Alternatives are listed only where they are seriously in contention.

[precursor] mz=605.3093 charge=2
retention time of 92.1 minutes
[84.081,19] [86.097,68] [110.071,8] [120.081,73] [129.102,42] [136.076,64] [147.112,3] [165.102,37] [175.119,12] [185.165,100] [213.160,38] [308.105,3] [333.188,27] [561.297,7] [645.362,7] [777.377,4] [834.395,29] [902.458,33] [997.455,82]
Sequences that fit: {"VIYGSELDGTR": "99%"}
Chemical formula: C52H84N14O19
Explained intensity: 66%
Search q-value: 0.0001
Source protein: 5'-nucleotidase (PP_0094, Q88RN5)
Protein positions: 130-140
Residues whose order the peaks leave open: V1-I2, S5-E6, L7-D8, G9-T10
Peak assignments: 86.097: imm L/I | 136.076: imm Y | 175.119: y1 | 185.165: a2 | 213.160: b2 | 333.188: y3 | 561.297: y5 | 777.377: y7 | 834.395: y8 | 997.455: y9

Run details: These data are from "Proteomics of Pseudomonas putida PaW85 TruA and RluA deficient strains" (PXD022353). The sample is from Pseudomonas putida KT2440. Proteolysis was carried out with trypsin. MS/MS acquired on LTQ Orbitrap XL.